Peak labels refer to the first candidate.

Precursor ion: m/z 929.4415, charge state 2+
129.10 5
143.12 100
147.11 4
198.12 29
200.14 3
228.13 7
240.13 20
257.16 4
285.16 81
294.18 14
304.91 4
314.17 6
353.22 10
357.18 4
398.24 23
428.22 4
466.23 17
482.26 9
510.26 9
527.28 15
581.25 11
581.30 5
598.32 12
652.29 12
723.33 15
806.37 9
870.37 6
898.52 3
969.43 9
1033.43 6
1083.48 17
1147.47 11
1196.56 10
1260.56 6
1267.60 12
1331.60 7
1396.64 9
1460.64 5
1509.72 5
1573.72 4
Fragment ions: 129.10: y1-H2O | 143.12: a1 | 147.11: y1 | 200.14: int(NL-CO) | 228.13: int(NL) | 257.16: a2 | 285.16: b2 | 294.18: y2 | 314.17: int(LEA) | 357.18: int(NLE) | 398.24: b3 | 428.22: int(NLEA) | 466.23: y4 | 510.26: b4-NH3 | 527.28: b4 | 581.30: b5-NH3 | 598.32: b5 | 652.29: y6 | 723.33: y7 | 806.37: y8-CH4SO | 870.37: y8 | 969.43: y9-CH4SO | 1033.43: y9 | 1083.48: y10-CH4SO | 1147.47: y10 | 1196.56: y11-CH4SO | 1260.56: y11 | 1267.60: y12-CH4SO | 1331.60: y12 | 1396.64: y13-CH4SO | 1460.64: y13 | 1509.72: y14-CH4SO | 1573.72: y14
Peptide: (+57.02)-LNLEAINYM(+15.99)AADGDFK (toss-up, 60%); alternatively none of these (toss-up, 40%)
Measured neutral mass: 1856.868 Da

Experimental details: Organism of origin: Homo sapiens. The study tests an anti-inflammatory peptide (PTD-p65) targeting NF-κB p65 signalling as a therapy for osteoarthritis. TNFα-stimulated SW1353 chondrosarcoma chondrocytes were pretreated with the peptide, and their secreted proteins after 6 h of treatment were profiled by label-free LC-MS/MS. Recorded for this sample: strain: SW1353. Proteins were digested with trypsin. The mass spectrometer used for acquisition was Q Exactive HF.